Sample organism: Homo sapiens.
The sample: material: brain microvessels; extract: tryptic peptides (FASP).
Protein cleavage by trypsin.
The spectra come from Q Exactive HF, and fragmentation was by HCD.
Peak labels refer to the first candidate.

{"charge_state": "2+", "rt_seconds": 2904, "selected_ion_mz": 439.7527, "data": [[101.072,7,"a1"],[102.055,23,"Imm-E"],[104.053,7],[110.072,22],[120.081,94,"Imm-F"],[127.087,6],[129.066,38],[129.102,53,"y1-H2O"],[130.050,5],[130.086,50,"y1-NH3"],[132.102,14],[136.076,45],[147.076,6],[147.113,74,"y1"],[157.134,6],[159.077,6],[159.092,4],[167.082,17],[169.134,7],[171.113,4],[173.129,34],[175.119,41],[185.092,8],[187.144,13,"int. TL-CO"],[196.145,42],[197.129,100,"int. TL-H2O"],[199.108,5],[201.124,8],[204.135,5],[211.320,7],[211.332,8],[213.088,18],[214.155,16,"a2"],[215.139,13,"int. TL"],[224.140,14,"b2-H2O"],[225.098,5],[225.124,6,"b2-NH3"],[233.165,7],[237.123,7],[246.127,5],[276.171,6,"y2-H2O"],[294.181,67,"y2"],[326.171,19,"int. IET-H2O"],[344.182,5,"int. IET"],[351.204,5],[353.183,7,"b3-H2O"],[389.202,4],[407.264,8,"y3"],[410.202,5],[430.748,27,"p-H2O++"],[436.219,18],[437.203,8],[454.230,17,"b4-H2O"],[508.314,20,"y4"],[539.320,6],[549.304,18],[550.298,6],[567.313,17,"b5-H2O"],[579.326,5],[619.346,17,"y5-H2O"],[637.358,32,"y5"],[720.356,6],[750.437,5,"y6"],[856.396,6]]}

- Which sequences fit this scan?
  QIETLFK 0.99

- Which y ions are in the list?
  y1, y2, y3, y4, y5 and y6.

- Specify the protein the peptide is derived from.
  Creatine kinase B-type (CKB, P12277), residues 259 to 265.

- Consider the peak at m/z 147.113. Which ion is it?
  The peak at m/z 147.113 is y1: the last residue (K), charge 1+.

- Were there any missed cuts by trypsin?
  None were missed.